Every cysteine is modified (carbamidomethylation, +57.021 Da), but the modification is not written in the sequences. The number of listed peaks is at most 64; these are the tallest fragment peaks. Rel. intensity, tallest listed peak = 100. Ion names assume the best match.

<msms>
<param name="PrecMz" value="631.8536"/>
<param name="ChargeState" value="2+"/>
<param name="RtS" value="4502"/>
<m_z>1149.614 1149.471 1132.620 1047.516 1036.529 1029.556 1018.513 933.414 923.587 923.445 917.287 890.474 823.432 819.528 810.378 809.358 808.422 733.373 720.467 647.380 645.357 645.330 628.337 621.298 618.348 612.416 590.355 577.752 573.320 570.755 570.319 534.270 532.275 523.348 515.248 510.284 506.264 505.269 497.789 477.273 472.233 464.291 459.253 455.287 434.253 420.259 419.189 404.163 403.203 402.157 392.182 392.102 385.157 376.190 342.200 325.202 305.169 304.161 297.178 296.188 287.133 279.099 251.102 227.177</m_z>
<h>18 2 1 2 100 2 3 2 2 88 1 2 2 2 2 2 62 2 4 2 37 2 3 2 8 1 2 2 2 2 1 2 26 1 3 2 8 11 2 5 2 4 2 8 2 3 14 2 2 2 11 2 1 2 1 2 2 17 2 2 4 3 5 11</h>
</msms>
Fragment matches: 304.16 [y(2) +ER] | 419.19 [y(3) +D] | 532.28 [y(4) +I] | 645.36 [y(5) +L] | 808.42 [y(6) +Y] | 923.45 [y(7) +D] | 1036.53 [y(8) +I] | 1149.61 [y(9) +I] | 227.18 [b(2) +LI] | 455.29 [b(4) +ID] | 618.35 [b(5) +Y] | 287.13 [y(2)-NH3] | 402.16 [y(3)-NH3] | 515.25 [y(4)-NH3] | 628.34 [y(5)-NH3] | 1018.51 [y(8)-H2O] | 590.36 [a(5)] | 251.10 [int. DY-CO] | 279.10 [int. DY] | 342.20 [int. IID] | 392.18 [int. IDY] | 505.27 [int. IIDY]
Putative peptide: LIIDYLIDER
ID confidence: high
Mods: none
Error: +0.7 ppm
Backbone bonds with an ion: 8 of 9
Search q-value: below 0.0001
Observed mass: 1261.693 Da
Order taken from the database: E9-R10

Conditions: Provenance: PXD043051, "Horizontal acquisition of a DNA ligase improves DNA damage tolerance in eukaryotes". Sample species: Adineta vaga. Recorded for this sample: material: whole animal soluble protein extract. The sample was digested using trypsin. The peptides were measured on timsTOF Pro.